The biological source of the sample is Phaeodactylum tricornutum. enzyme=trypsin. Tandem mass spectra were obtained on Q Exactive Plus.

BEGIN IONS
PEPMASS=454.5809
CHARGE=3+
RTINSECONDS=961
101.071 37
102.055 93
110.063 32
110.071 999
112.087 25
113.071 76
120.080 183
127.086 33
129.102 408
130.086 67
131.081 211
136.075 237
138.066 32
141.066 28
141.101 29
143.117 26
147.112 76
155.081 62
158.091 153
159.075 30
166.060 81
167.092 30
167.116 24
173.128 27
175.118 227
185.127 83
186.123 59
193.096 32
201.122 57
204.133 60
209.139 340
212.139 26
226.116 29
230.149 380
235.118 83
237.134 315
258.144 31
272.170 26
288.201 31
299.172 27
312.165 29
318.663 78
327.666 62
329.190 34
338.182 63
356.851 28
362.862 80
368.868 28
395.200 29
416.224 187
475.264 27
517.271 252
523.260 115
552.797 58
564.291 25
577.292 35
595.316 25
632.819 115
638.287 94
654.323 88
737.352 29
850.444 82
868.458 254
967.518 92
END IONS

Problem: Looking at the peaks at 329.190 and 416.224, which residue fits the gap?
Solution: The residue mass of serine (S) is 87.032, which matches the gap of 87.034.

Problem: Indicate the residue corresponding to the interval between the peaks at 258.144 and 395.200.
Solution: The gap amounts to 137.056; the matching residue is histidine (H) at residue mass 137.059.

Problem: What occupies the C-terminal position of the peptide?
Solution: Arginine [R].

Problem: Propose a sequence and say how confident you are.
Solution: [Carbamidomethyl]-TVHVTLHTSGPR, fairly confident, 85%

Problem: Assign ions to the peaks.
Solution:
- y1, 175.118
- y2, 272.170
- y3, 329.190
- y4, 416.224
- y5, 517.271
- y6, 654.323
- y6++, 327.666
- y8, 868.458
- y9, 967.518
- y10++, 552.797
- y10+++, 368.868
- b1, 159.075
- b2, 258.144
- b3, 395.200
- b5, 595.316
- y1-NH3, 158.091
- y3-NH3, 312.165
- y6-H2O++, 318.663
- y8-H2O, 850.444
- y9-H2O++, 475.264
- a1, 131.081
- a2, 230.149
- int GP-CO, 127.086
- int GP, 155.081
- int VT-CO, 173.128
- int VT, 201.122
- int VH-CO, 209.139
- int VH, 237.134
- int HVT, 338.182
- imm(H), 110.071
- imm(R-NH3), 112.087